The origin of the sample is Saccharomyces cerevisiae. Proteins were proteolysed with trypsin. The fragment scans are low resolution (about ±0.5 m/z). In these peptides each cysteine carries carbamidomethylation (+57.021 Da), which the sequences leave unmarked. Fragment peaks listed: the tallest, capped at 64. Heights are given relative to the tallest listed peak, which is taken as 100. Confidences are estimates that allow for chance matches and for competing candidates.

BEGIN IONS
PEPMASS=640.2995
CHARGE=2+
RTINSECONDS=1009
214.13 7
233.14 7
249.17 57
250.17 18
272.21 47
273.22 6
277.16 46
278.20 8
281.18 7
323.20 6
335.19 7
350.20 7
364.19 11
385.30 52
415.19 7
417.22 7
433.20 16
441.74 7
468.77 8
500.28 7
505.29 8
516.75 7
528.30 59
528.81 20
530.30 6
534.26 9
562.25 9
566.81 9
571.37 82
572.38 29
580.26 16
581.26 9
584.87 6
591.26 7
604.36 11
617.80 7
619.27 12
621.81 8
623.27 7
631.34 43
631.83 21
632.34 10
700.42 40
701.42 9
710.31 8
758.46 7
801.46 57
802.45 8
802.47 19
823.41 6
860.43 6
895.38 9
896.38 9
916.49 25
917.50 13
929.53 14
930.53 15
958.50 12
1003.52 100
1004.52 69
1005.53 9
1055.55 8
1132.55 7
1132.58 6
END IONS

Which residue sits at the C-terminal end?
Arginine [R].

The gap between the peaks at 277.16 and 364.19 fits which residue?
Spacing 87.03 -> serine (S), residue mass 87.03.

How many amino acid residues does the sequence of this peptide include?
Number of residues: 10.

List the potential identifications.
FESDTEWIPR (near certain)

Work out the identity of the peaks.
272.21 [y2], 385.30 [y3], 571.37 [y4], 700.42 [y5], 801.46 [y6], 916.49 [y7], 1003.52 [y8], 1132.55 [y9], 566.81 [y9++], 277.16 [b2], 364.19 [b3], 580.26 [b5], 895.38 [b7], 562.25 [b5-H2O], 249.17 [a2], 631.34 [precursor-H2O++], 572.38 [y4 isotope], 701.42 [y5 isotope], 802.45 [y6 isotope], 917.50 [y7 isotope], 1004.52 [y8 isotope]

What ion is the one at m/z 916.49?
The ion y7 gives the peak at m/z 916.49; it corresponds to the last 7 residues (DTEWIPR), charge 1+.

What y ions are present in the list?
y2, y3, y4, y5, y6, y7, y8 and y9.

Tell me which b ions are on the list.
b2, b3, b5 and b7.

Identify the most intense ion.
The annotation at m/z 1003.52 is y8, which stands for the last 8 residues (SDTEWIPR), charge 1+.